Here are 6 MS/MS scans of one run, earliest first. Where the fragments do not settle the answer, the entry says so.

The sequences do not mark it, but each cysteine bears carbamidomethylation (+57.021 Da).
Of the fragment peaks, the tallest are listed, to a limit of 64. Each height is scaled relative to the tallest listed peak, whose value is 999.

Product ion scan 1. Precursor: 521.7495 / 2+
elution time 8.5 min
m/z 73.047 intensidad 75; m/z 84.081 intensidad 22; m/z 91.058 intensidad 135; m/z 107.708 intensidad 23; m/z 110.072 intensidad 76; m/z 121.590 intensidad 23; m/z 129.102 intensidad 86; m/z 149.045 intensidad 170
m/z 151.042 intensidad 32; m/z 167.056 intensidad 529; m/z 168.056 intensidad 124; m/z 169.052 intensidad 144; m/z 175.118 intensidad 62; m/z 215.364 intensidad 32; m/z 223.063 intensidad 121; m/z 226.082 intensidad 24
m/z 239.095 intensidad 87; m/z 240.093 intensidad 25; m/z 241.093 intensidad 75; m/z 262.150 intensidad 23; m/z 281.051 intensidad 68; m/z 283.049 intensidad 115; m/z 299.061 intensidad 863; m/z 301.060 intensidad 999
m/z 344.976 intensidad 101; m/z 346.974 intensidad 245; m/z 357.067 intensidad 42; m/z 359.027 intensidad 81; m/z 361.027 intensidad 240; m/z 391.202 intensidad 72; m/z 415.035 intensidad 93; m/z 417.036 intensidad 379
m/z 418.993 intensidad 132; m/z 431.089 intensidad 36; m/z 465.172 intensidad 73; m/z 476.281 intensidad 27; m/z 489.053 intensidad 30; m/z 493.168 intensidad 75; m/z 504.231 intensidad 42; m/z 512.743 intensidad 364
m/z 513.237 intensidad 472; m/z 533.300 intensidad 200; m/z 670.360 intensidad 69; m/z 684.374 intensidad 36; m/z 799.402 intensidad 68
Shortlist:
1) QDEHGTISR, 99%
Elemental formula: C41H67N15O17 | Bonds covered: 6 of 8 | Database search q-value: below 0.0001
Identified fragments:
| m/z | ion |
|---|---|
| 513.237 | precursor-NH3++ |
| 512.743 | precursor-H2O++ |
| 533.300 | y5 |
| 110.072 | imm(H) |
| 493.168 | b4-NH3 |
| 391.202 | y7-H2O++ |
| 670.360 | y6 |
| 799.402 | y7 |
| 175.118 | y1 |
| 476.281 | y4 |
| 226.082 | b2-H2O |
| 262.150 | y2 |

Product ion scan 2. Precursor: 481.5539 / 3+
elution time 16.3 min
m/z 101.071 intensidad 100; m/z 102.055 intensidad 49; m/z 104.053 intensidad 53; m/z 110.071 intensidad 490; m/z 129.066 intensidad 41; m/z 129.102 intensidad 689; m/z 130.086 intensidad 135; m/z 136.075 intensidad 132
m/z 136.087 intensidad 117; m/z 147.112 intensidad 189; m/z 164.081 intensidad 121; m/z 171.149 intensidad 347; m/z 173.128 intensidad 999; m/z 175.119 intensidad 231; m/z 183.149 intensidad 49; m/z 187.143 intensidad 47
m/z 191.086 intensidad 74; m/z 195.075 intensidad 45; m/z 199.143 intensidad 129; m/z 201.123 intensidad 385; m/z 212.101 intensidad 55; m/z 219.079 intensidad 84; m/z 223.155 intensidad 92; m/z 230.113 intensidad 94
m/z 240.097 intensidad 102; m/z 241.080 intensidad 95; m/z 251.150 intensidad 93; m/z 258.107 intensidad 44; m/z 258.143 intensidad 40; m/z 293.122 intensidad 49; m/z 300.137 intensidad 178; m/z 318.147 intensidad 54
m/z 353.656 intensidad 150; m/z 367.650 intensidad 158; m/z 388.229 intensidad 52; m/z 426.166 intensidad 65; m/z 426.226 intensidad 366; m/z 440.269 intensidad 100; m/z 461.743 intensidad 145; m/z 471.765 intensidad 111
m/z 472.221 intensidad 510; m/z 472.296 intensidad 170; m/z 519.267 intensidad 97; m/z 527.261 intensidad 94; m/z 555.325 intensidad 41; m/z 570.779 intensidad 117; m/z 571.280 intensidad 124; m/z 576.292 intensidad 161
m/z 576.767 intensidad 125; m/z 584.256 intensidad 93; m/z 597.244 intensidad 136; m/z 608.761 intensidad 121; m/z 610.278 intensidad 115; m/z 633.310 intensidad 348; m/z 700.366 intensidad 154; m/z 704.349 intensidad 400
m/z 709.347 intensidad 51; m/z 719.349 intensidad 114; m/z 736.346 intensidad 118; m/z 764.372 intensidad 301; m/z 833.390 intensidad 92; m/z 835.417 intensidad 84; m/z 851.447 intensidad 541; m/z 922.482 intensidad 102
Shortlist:
1) HLDCAHVYGNEK, 99%
Elemental formula: C61H91N19O20S | Bonds covered: 6 of 11 | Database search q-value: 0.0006
Identified fragments:
| m/z | ion |
|---|---|
| 129.102 | y1-H2O |
| 110.071 | imm(H) |
| 147.112 | y1 |
| 367.650 | b6++ |
| 597.244 | b5 |
| 130.086 | y1-NH3 |
| 136.075 | imm(Y) |
| 610.278 | y5 |
| 251.150 | b2 |
| 584.256 | b10++ |
| 223.155 | a2 |
| 709.347 | y6 |
| 102.055 | imm(E) |
| 258.143 | y2-H2O |

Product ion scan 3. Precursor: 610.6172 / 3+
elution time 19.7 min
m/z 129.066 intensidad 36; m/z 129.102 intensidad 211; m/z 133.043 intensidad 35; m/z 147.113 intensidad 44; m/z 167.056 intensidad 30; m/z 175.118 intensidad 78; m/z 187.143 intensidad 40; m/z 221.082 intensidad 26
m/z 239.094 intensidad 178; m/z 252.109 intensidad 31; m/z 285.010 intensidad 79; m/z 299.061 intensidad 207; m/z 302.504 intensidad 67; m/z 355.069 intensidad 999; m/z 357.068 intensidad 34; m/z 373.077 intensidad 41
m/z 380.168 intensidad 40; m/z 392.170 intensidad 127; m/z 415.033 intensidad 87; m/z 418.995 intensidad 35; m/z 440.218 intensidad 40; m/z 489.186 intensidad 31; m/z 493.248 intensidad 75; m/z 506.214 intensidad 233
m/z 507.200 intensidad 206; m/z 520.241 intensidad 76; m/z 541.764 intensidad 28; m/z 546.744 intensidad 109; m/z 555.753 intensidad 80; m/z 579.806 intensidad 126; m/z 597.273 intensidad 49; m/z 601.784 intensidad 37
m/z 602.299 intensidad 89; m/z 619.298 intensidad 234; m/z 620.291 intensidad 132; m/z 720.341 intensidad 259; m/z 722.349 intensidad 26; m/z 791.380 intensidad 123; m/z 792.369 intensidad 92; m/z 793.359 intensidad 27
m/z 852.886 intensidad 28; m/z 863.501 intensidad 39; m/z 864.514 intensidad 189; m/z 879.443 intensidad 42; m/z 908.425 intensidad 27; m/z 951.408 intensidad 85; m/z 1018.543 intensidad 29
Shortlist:
1) GAGGHLKEECATLNGCR, 99%
Elemental formula: C72H120N26O26S2 | Bonds covered: 10 of 16 | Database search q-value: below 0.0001
Identified fragments:
| m/z | ion |
|---|---|
| 720.341 | y6 |
| 619.298 | y5 |
| 506.214 | y4 |
| 392.170 | y3 |
| 791.380 | y7 |
| 546.744 | b11-H2O++ |
| 951.408 | y8 |
| 555.753 | b11++ |
| 175.118 | y1 |
| 520.241 | b10++ |
| 493.248 | b6 |
| 597.273 | b12-H2O++ |
| 879.443 | b9 |
| 440.218 | b9++ |
| 380.168 | b5 |
| 129.066 | b2 |
| 133.043 | imm(C(cam)) |
| 252.109 | internal GGH |
| 489.186 | y4-NH3 |

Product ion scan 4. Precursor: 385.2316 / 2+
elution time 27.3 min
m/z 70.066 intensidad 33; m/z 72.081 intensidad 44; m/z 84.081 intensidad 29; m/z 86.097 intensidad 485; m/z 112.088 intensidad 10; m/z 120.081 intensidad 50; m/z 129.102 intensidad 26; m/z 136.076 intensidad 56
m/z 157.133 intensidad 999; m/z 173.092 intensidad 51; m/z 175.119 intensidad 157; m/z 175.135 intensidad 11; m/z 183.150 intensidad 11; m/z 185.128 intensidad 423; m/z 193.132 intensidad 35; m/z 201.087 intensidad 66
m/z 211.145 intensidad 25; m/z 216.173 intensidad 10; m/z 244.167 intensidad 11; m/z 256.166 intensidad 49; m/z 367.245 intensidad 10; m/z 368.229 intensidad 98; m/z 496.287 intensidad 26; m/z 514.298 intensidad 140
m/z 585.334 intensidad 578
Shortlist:
1) ALAEPIR, 70%
2) LAAEPLR, 15%
3) anything else, 15%
Another sequence also explains some of the peaks.
Identified fragments under the best match:
| m/z | ion |
|---|---|
| 157.133 | a2 |
| 585.334 | y5 |
| 86.097 | imm(L/I) |
| 185.128 | b2 |
| 175.119 | y1 |
| 514.298 | y4 |
| 368.229 | y3-NH3 |
| 201.087 | internal AE |
| 173.092 | internal AE-CO |
| 256.166 | b3 |
| 70.066 | imm(P) |
| 496.287 | y4-H2O |
| 211.145 | internal PI |
| 183.150 | internal PI-CO |
| 112.088 | imm(R-NH3) |
| 367.245 | y3-H2O |

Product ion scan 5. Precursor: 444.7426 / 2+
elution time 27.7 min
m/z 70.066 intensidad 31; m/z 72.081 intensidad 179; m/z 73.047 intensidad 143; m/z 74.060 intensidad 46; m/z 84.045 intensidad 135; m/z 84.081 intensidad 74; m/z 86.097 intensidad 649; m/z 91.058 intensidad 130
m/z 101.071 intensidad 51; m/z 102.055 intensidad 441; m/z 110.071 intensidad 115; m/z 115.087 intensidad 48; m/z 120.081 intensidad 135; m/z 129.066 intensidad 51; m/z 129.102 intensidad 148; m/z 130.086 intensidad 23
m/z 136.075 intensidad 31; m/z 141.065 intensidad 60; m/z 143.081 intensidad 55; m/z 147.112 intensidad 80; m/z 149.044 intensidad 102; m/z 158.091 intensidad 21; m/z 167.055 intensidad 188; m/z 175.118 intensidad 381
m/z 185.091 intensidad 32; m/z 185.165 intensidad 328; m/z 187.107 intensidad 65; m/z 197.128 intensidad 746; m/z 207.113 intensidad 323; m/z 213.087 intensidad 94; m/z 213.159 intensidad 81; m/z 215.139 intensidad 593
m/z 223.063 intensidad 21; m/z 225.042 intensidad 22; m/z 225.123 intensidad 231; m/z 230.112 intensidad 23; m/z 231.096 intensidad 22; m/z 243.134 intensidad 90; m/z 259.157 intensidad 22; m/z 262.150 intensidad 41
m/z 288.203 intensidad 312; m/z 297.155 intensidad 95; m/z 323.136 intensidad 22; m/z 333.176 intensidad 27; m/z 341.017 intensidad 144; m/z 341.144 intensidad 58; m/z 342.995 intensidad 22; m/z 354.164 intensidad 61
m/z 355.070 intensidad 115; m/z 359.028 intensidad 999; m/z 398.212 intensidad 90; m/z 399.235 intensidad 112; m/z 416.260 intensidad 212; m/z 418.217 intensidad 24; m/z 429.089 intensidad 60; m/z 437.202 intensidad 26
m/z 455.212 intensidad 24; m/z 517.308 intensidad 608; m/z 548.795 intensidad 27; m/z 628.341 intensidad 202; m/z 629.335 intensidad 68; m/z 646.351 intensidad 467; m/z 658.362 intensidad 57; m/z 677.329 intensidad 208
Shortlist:
1) ELETQLR, 99%
Elemental formula: C37H65N11O14 | Bonds covered: 5 of 6 | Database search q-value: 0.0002
Identified fragments:
| m/z | ion |
|---|---|
| 86.097 | imm(L/I) |
| 517.308 | y4 |
| 215.139 | a2 |
| 646.351 | y5 |
| 102.055 | a1 |
| 175.118 | y1 |
| 288.203 | y2 |
| 225.123 | b2-H2O |
| 416.260 | y3 |
| 628.341 | y5-H2O |
| 84.045 | imm(E-H2O) |
| 399.235 | y3-NH3 |
| 213.087 | internal ET-H2O |
| 243.134 | b2 |
| 354.164 | b3-H2O |
| 101.071 | imm(Q) |
| 74.060 | imm(T) |
| 455.212 | b4-H2O |
| 230.112 | internal TQ |
| 231.096 | internal ET |
| 259.157 | y4++ |
| 158.091 | y1-NH3 |

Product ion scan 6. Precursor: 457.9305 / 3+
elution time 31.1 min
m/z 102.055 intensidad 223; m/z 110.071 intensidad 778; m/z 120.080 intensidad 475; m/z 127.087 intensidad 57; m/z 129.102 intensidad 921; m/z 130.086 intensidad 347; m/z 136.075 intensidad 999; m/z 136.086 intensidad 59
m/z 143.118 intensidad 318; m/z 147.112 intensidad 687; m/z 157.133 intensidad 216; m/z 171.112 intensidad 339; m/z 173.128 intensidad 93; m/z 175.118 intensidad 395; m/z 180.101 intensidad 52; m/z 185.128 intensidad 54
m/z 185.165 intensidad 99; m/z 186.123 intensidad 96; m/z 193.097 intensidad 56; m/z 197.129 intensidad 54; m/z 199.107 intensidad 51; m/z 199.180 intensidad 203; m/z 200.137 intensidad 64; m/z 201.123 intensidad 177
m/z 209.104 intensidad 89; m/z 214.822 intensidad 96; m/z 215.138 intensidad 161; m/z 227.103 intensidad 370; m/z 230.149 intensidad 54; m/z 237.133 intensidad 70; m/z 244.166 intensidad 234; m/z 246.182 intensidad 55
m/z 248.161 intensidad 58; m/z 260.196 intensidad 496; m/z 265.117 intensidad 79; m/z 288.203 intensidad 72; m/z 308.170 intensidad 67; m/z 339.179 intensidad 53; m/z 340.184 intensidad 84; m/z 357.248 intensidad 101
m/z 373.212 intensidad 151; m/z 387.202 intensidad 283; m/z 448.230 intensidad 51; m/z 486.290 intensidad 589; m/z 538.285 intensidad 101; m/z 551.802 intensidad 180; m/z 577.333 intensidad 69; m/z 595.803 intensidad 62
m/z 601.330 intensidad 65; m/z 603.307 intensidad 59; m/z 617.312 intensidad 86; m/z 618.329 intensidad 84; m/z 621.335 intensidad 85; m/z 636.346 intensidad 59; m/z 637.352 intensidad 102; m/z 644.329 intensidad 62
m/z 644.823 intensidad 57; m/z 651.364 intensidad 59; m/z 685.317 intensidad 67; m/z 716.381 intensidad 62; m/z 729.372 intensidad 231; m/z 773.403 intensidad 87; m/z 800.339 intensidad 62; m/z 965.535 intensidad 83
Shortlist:
1) VAVHASAHIPEIK, 99%
Elemental formula: C62H102N18O17 | Bonds covered: 8 of 12 | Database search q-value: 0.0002
Identified fragments:
| m/z | ion |
|---|---|
| 129.102 | y1-H2O |
| 110.071 | imm(H) |
| 147.112 | y1 |
| 486.290 | y4 |
| 260.196 | y2 |
| 130.086 | y1-NH3 |
| 171.112 | b2 |
| 143.118 | a2 |
| 387.202 | b8++ |
| 102.055 | imm(E) |
| 551.802 | y10++ |
| 773.403 | b8 |
| 340.184 | internal IPE |
| 618.329 | b7-H2O |
| 965.535 | y9 |
| 308.170 | internal AVH |
| 601.330 | y11++ |
| 636.346 | b7 |

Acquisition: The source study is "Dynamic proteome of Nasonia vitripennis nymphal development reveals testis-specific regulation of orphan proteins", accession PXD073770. Source organism: Nasonia vitripennis. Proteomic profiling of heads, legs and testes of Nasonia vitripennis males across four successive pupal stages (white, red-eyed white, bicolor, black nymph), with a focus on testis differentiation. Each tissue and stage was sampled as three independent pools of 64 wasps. Protein digestion was performed with trypsin. MS instrument: Q Exactive HF.